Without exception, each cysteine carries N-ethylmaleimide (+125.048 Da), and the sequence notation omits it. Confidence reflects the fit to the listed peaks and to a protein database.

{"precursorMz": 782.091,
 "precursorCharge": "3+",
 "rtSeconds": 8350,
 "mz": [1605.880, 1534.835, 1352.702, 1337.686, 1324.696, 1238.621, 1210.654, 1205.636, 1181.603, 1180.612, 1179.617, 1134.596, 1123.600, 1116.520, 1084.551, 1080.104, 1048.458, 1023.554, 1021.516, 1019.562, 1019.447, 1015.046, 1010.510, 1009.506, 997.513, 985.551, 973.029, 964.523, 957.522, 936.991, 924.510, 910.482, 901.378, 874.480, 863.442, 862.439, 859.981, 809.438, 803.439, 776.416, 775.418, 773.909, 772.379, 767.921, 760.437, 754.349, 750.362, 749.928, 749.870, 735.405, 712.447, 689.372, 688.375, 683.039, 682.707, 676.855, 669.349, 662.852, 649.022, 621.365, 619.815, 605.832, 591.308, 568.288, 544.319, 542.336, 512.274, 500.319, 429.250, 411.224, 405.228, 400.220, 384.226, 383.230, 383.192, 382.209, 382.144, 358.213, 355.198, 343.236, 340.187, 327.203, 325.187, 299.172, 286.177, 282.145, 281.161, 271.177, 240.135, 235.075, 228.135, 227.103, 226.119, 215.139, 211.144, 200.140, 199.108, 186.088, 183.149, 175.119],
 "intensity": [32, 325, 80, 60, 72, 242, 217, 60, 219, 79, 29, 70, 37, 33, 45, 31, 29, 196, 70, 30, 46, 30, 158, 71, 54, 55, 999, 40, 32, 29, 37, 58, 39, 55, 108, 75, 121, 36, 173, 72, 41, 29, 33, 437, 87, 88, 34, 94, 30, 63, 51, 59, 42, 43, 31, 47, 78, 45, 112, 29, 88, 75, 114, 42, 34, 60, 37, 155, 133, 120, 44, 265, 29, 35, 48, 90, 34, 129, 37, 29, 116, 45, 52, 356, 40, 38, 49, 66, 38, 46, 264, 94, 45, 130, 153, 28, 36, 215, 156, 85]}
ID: NALTPELAPINPQSADNVRPVK
Estimated confidence: 99%
Could also be: -
PTMs: none; Calculated monoisotopic mass: 2343.2547 Da; Share of listed intensity explained: 56%; Protein's organism: Drosophila melanogaster
Peak identities:
| m/z | ion |
|---|---|
| 183.149 | int PI-CO |
| 186.088 | b2 |
| 199.108 | int TP |
| 211.144 | int PI |
| 215.139 | int LT |
| 226.119 | int PQ |
| 227.103 | int PE |
| 271.177 | a3 |
| 281.161 | b3-H2O |
| 282.145 | b3-NH3 |
| 286.177 | int ALT |
| 299.172 | b3 |
| 325.187 | int PIN |
| 340.187 | int PEL |
| 343.236 | y3 |
| 382.209 | b4-H2O |
| 383.192 | b4-NH3 |
| 383.230 | int ALTP |
| 400.220 | b4 |
| 411.224 | int PELA |
| 605.832 | y11²⁺ |
| 621.365 | int PELAPI |
| 662.852 | y12²⁺ |
| 682.707 | y19³⁺ |
| 683.039 | y19³⁺ iso1 |
| 712.447 | y6 |
| 767.921 | y14²⁺ |
| 776.416 | prec-NH3³⁺ |
| 803.439 | y15²⁺ |
| 859.981 | y16²⁺ |
| 924.510 | y17²⁺ |
| 964.523 | y18-NH3²⁺ |
| 973.029 | y18²⁺ |
| 985.551 | y9 |
| 1015.046 | y19-NH3²⁺ |
| 1023.554 | y19²⁺ |
| 1080.104 | y20²⁺ |
| 1210.654 | y11 |
| 1324.696 | y12 |
| 1534.835 | y14 |
| 1605.880 | y15 |
Likely interfering peptide: LNVGPSSTQLYMVR, charge 2, m/z 782.91; its peaks: y1 175.119, b2 228.135, b3 327.203, b4 384.226, y3 405.228, y4 568.288, y6 809.438, y7 910.482, y8 997.513, y9 1084.551, y10 1181.603, y11 1238.621, y12 1337.686

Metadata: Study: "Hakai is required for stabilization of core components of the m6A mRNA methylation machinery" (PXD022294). Sample from Drosophila melanogaster. Experimental condition: strain: S2R+; material: cells; genotype: control knockdown (lacZ dsRNA). Proteins were digested with trypsin. The peptide ions were fragmented by HCD; the mass spectrometer was Q Exactive Plus.